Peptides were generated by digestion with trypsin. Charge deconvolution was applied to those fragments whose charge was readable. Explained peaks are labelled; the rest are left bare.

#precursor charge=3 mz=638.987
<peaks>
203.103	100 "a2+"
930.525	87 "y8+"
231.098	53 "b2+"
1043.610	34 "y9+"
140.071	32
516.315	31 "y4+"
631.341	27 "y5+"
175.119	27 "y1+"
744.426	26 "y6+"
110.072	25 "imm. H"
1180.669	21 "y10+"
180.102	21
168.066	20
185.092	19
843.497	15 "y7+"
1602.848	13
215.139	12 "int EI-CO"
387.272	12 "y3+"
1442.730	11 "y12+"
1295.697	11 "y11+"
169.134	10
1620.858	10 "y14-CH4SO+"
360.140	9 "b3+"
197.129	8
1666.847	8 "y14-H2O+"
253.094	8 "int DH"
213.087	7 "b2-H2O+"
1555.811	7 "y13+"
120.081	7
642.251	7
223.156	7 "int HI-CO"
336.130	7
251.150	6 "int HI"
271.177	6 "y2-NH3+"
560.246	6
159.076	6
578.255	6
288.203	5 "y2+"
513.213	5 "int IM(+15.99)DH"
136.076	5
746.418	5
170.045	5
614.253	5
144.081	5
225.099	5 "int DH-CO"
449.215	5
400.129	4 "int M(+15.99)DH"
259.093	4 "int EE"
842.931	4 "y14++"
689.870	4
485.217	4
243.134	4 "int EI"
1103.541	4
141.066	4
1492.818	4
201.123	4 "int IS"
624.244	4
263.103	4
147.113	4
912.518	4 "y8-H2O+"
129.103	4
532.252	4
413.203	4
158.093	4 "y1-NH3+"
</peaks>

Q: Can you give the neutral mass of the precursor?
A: By the relation M = (m/z − 1.00728) × 3, M is 1913.939 Da.

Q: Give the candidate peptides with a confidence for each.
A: TEEIM(+15.99)DHISVLDEVLR 99%

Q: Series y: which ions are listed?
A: y1, y2, y3, y4, y5, y6, y7, y8, y9, y10, y11, y12, y13 and y14.

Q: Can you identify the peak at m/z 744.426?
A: The signal at m/z 744.426 is annotated y6+: the last 6 residues (LDEVLR), charge 1+.

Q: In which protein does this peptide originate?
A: Dymeclin (LOC118279635, A0A9R0E553, Spodoptera frugiperda), residues 572 to 587; number of other genes with the same peptide: 1.

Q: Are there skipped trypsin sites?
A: Missed cleavages: none.